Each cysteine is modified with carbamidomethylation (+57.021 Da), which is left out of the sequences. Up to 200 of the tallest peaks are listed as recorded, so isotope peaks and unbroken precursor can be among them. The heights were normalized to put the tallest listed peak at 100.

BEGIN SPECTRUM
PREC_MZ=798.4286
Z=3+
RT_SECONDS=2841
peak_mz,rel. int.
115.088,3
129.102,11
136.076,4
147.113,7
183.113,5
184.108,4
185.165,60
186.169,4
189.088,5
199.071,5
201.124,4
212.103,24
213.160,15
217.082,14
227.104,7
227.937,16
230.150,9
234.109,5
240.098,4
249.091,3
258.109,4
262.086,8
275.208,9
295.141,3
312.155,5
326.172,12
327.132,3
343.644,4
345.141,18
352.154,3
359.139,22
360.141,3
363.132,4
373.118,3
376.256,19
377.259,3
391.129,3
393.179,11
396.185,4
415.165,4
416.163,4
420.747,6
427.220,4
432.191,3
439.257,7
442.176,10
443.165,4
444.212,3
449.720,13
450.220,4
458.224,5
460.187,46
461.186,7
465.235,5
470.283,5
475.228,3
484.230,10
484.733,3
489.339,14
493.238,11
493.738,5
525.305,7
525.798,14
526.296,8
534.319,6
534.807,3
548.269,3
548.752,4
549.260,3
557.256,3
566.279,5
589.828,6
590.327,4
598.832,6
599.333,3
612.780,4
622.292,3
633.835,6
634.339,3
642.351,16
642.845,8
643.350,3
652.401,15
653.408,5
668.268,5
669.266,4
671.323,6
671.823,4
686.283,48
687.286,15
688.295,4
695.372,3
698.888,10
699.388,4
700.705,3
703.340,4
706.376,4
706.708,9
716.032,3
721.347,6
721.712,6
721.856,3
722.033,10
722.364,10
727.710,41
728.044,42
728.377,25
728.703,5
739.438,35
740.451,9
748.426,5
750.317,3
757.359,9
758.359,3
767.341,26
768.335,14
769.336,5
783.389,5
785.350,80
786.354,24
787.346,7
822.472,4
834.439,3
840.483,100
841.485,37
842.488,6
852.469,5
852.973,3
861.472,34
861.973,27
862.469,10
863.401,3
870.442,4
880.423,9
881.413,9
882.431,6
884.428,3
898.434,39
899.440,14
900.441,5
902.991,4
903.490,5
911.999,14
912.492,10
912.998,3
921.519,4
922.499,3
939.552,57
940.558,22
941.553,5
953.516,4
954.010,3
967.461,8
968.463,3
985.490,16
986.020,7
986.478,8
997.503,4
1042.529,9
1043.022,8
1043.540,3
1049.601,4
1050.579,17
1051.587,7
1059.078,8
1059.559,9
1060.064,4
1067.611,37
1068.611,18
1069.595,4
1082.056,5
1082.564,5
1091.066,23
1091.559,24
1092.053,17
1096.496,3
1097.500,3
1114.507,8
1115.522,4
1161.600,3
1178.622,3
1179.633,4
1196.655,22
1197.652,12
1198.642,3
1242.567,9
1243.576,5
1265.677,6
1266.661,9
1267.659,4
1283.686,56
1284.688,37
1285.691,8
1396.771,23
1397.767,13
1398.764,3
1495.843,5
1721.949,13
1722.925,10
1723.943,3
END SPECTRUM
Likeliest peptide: LVPNM[Oxidation]TPEVISEQVTSYLTKK (prob. 99%)
PTMs: oxidation on M5
Molecular formula: C106H177N25O35S
Monoisotopic mass: 2392.2560 Da
Error: +3.3 ppm
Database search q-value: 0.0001
Protein match: Cytosolic non-specific dipeptidase (CNDP2, A0A0P6J1L6)
Location: 344-364
Order not shown by the fragments: L1-V2, N4-M5, P7-E8
Matched peaks:
- 147.11: y1
- 275.21: y2
- 376.26: y3
- 489.34: y4
- 652.40: y5
- 739.44: y6
- 840.48: y7
- 420.75: y7^2
- 939.55: y8
- 470.28: y8^2
- 1067.61: y9
- 1196.66: y10
- 598.83: y10^2
- 1283.69: y11
- 642.35: y11^2
- 1396.77: y12
- 698.89: y12^2
- 1495.84: y13
- 748.43: y13^2
- 1721.95: y15
- 861.47: y15^2
- 912.00: y16^2
- 1042.53: y18^2
- 1091.07: y19^2
- 727.71: y19^3
- 213.16: b2
- 898.43: b8
- 997.50: b9
- 129.10: y1-H2O
- 822.47: y7-H2O
- 1049.60: y9-H2O
- 1050.58: y9-NH3
- 525.31: y9-H2O^2
- 525.80: y9-NH3^2
- 589.83: y10-H2O^2
- 1265.68: y11-H2O
- 1266.66: y11-NH3
- 633.84: y11-NH3^2
- 852.47: y15-H2O^2
- 902.99: y16-H2O^2
- 903.49: y16-NH3^2
- 1082.06: y19-H2O^2
- 834.44: b8-CH4SO
- 880.42: b8-H2O
- 881.41: b8-NH3
- 185.17: a2
- 870.44: a8
- 183.11: internal-IS-H2O
- 184.11: internal-PN-CO
- 189.09: internal-TS
- 199.07: internal-SE-H2O
- 201.12: internal-IS
- 212.10: internal-PN
- 217.08: internal-SE
- 227.10: internal-PE
- 230.15: internal-TK
- 240.10: internal-EQ-H2O
- 249.09: internal-M[Oxidation]T
- 258.11: internal-EQ
- 262.09: internal-NM[Oxidation]
- 326.17: internal-PEV
- 327.13: internal-SEQ-H2O
- 345.14: internal-SEQ
- 352.15: internal-TSY
- 359.14: internal-PNM[Oxidation]
- 363.13: internal-NM[Oxidation]T
- 427.22: internal-TPEV
- 439.26: internal-PEVI
- 444.21: internal-SEQV
- 458.22: internal-ISEQ
- 460.19: internal-PNM[Oxidation]T
- 465.24: internal-TSYL
- 686.28: internal-PNM[Oxidation]TPE
- 136.08: imm. Y
- 186.17: a2 M+1
- 360.14: internal-PNM[Oxidation] M+1
- 377.26: y3 M+1
- 461.19: internal-PNM[Oxidation]T M+1
- 526.30: y9-NH3^2 M+1
- 590.33: y10-H2O^2 M+1
- 599.33: y10^2 M+1
- 634.34: y11-NH3^2 M+1
- 653.41: y5 M+1
- 687.29: internal-PNM[Oxidation]TPE M+1
- 688.30: internal-PNM[Oxidation]TPE M+2
- 699.39: y12^2 M+1
- 728.04: y19^3 M+1
- 728.38: y19^3 M+2
- 841.49: y7 M+1
- 842.49: y7 M+2
- 852.97: y15-H2O^2 M+1
- 861.97: y15^2 M+1
- 862.47: y15^2 M+2
- 899.44: b8 M+1
- 900.44: b8 M+2
- 940.56: y8 M+1
- 941.55: y8 M+2
- 1043.02: y18^2 M+1
- 1051.59: y9-NH3 M+1
- 1068.61: y9 M+1
- 1082.56: y19-H2O^2 M+1
- 1091.56: y19^2 M+1
- 1092.05: y19^2 M+2
- 1197.65: y10 M+1
- 1267.66: y11-NH3 M+1
- 1284.69: y11 M+1
- 1285.69: y11 M+2
- 1397.77: y12 M+1
- 1398.76: y12 M+2

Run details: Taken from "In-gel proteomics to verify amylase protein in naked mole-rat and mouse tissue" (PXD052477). Organisms in this study: Mus musculus and Heterocephalus glaber. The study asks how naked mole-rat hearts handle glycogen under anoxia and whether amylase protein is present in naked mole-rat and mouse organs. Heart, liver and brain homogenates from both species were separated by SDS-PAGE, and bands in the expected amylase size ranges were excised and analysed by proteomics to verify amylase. Recorded for this sample: extract: in-gel tryptic digest. Digestion of the proteins employed trypsin. Note that the data were acquired on Orbitrap Exploris 480 with HCD fragmentation.